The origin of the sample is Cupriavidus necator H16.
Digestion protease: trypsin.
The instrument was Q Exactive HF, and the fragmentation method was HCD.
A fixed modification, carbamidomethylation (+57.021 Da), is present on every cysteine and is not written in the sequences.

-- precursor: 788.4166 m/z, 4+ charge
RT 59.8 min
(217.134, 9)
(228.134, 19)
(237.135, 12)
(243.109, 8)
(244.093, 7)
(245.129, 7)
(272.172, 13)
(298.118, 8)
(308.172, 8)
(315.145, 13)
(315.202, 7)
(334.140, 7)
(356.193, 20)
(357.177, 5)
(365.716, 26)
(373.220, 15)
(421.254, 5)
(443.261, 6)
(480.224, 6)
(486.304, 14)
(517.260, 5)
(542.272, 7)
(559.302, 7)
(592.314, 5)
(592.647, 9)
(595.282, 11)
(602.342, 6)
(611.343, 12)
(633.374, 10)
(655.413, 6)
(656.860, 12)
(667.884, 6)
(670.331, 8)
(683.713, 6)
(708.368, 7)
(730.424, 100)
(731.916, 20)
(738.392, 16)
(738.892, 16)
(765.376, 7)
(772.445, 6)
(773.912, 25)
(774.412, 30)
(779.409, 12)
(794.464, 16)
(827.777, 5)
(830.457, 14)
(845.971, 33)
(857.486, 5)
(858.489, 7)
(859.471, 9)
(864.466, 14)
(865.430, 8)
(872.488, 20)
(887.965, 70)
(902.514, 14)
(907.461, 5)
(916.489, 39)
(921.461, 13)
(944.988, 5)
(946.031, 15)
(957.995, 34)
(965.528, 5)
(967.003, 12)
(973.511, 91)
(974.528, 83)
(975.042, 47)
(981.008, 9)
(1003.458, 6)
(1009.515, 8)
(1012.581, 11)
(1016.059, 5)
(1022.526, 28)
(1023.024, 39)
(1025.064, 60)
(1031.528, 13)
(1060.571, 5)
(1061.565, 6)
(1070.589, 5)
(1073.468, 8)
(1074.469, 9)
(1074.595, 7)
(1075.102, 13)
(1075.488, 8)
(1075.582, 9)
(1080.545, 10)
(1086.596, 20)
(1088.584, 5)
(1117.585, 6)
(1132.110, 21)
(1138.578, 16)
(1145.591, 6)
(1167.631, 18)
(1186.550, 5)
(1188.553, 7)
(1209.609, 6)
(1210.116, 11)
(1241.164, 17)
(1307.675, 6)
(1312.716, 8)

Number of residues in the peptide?
It has 29 residues.

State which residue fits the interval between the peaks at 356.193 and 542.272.
Peak-to-peak difference 186.079; matches tryptophan (W), residue mass 186.079.

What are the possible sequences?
{"LNQWQFADVTGSLIDQLGVRDHAAGVALR": 0.99}

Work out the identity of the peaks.
1025.064 (y20²⁺), 845.971 (y16²⁺), 1132.110 (y22²⁺), 731.916 (y14²⁺), 356.193 (b3), 228.134 (b2), 1167.631 (y23²⁺), 1241.164 (y24²⁺), 794.464 (y8), 946.031 (y18²⁺), 902.514 (y17²⁺), 1075.102 (y21²⁺ 13C), 611.343 (y12²⁺), 670.331 (b5), 334.140 (int. FAD), 542.272 (b4), 1074.595 (y21²⁺), 1003.458 (b8), 683.713 (y20³⁺), 667.884 (y13²⁺), 602.342 (y12-H2O²⁺), 965.528 (y19-H2O²⁺), 357.177 (int. IDQ), 827.777 (y24³⁺), 1016.059 (y20-H2O²⁺), 1186.550 (b10-NH3)

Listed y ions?
y8, y12, y13, y14, y16, y17, y18, y20, y21, y22, y23 and y24.

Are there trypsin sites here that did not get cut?
Yes, 1; the enzyme did not cut after R20.

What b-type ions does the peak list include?
b2, b3, b4, b5 and b8.

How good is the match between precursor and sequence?
Calc. m/z 788.4165, error +0.1 ppm.